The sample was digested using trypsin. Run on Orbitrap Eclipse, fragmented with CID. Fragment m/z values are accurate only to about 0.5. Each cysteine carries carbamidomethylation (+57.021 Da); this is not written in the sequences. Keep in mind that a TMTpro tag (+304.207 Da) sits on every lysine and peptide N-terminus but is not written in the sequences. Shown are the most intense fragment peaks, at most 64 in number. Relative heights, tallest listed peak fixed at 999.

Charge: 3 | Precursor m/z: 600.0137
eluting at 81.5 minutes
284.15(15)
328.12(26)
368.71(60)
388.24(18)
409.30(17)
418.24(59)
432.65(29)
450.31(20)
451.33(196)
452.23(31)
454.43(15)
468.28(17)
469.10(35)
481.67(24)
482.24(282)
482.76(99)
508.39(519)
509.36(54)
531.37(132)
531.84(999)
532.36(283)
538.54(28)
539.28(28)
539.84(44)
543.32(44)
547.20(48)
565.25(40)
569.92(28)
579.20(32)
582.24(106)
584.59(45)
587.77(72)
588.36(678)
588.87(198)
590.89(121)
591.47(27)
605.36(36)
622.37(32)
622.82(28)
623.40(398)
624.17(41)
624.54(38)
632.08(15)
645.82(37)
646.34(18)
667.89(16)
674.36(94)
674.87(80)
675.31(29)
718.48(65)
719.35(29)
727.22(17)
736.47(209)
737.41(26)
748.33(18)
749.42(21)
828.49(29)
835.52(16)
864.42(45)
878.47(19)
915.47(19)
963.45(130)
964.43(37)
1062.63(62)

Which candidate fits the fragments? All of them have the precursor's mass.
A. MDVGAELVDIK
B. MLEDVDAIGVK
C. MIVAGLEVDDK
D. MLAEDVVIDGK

Answer: D (MLAEDVVIDGK). Tally of matched b and y ions: 2 for A, 1 for B, 4 for C and 12 for D.

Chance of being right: 0.99
Peak labels: {"y4^2": 368.71, "y5^2": 418.24, "y1": 451.33, "y1 isotope": 452.23, "b6^2": 482.24, "y2": 508.39, "y2 isotope": 509.36, "b2-H2O": 531.37, "b7^2": 531.84, "b8^2": 588.36, "y3-H2O": 605.36, "y3": 623.40, "b9^2": 645.82, "b10^2": 674.36, "y4-H2O": 718.48, "y4-H2O isotope": 719.35, "y4": 736.47, "y4 isotope": 737.41, "b4": 749.42, "y5": 835.52, "b5": 864.42, "b6": 963.45, "b6 isotope": 964.43, "b7": 1062.63}